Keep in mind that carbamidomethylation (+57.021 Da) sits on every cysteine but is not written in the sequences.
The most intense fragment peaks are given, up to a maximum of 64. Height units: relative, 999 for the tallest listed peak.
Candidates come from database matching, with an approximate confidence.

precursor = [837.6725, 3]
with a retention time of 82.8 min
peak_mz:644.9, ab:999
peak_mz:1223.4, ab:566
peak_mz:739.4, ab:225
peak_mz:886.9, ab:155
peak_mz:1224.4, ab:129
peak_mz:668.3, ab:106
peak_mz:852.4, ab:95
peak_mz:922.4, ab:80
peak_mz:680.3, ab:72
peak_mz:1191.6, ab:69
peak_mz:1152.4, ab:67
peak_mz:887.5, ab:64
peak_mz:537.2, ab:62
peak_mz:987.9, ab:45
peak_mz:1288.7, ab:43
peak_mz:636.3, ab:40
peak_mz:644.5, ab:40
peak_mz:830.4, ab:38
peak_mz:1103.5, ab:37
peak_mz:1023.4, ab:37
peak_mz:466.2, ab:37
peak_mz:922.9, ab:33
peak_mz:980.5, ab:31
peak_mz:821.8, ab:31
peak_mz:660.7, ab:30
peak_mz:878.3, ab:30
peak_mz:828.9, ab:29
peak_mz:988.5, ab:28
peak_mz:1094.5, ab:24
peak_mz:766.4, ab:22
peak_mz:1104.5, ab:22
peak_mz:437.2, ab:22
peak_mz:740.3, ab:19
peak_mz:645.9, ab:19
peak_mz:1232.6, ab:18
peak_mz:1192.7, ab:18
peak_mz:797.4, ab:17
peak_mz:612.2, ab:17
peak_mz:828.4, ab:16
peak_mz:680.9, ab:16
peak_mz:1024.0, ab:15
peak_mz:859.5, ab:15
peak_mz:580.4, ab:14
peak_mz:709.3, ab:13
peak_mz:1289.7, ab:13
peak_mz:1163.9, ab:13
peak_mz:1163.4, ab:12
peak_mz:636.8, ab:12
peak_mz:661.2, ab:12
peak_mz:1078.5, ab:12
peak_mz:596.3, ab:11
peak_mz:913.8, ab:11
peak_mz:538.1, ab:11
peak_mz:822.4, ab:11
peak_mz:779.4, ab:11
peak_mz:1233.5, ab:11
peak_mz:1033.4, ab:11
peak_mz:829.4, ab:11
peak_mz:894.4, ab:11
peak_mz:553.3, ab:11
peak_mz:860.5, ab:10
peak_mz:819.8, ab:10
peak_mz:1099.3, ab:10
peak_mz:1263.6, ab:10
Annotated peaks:
m/z 466.2: y3
m/z 537.2: y4
m/z 538.1: y4 isotope
m/z 644.9: y11^2
m/z 660.7: b11^2
m/z 668.3: y5
m/z 680.3: y12^2
m/z 739.4: y6
m/z 740.3: y6 isotope
m/z 766.4: b13^2
m/z 852.4: y7
m/z 886.9: b15^2
m/z 922.4: b16^2
m/z 980.5: y8
m/z 987.9: b17^2
m/z 1023.4: b18^2
m/z 1094.5: y9
m/z 1103.5: b19^2
m/z 1152.4: b9
m/z 1191.6: y10
m/z 1192.7: y10 isotope
m/z 1223.4: b10
m/z 1224.4: b10 isotope
m/z 1288.7: y11
m/z 1289.7: y11 isotope
Ranking:
1) GQEMCDHYMAPPNQLAMACMR (0.99)
Mods: only the fixed ones | Monoisotopic mass: 2510.0092 Da | Error: -5.4 ppm | Backbone bonds with an ion: 11 of 20 | Source protein: GS catalytic domain-containing protein (AB1Y20_014018, A0AB34II45) | Protein's organism: Prymnesium parvum | Precursor neutral mass: 2509.996 Da | Residues whose order the peaks leave open: G1-M9, M20-R21

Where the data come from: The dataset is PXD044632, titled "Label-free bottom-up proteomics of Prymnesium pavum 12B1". The sample was sourced from Prymnesium parvum. Recorded for this sample: strain: 12B1; material: lyophilized cell pellet; extract: tryptic peptides (urea/SDS lysate). The protease used was trypsin. Instrument: Orbitrap Fusion (fragmentation by CID). The fragment scans are low resolution (about ±0.5 m/z).